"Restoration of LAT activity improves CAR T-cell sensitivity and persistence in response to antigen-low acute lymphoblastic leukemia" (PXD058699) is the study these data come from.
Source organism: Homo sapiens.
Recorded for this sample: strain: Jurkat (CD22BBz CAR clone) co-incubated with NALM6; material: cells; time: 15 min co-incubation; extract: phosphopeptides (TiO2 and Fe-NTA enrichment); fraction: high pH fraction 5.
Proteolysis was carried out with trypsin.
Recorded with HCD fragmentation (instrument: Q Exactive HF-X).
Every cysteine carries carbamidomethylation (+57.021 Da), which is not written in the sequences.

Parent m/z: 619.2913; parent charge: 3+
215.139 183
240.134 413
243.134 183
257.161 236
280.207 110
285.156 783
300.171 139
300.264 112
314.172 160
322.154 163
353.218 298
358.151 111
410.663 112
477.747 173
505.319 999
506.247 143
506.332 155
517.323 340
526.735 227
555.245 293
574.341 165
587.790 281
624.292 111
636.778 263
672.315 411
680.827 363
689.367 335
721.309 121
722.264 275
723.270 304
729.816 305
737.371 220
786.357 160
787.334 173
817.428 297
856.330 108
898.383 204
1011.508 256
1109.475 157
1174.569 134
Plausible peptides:
1. GNLLWYGHQDS[Phospho]PQVR[Label:13C(6)] (99%)
Mods: phosphorylation on S11 and a heavy SILAC label on R15 | Chemical formula: C73[13C]6H117N24O26P | Calculated mass: 1854.8510 Da | Error: +0.6 ppm | Bonds covered: 8 of 14 | From protein: HAUS augmin-like complex subunit 5 (HAUS5, O94927) | Order taken from the database: G1-L3, H8-D10, P12-Q13, V14-R15
Assigned peaks: a3 = 257.161 | y2 = 280.207 | b3 = 285.156 | internal-LW = 300.171 | internal-YGH = 358.151 | y8-98^2 = 477.747 | y4 = 505.319 | y8^2 = 526.735 | y9^2 = 555.245 | y5-98 = 574.341 | y10-98^2 = 587.790 | y10^2 = 636.778 | y5 = 672.315 | y11-98^2 = 680.827 | y6-98 = 689.367 | y11-17^2 = 721.309 | y11^2 = 729.816 | y12-98^2 = 737.371 | y12^2 = 786.357 | y7-98 = 817.428 | y7-17 = 898.383 | y9-98 = 1011.508 | y9 = 1109.475 | y10-98 = 1174.569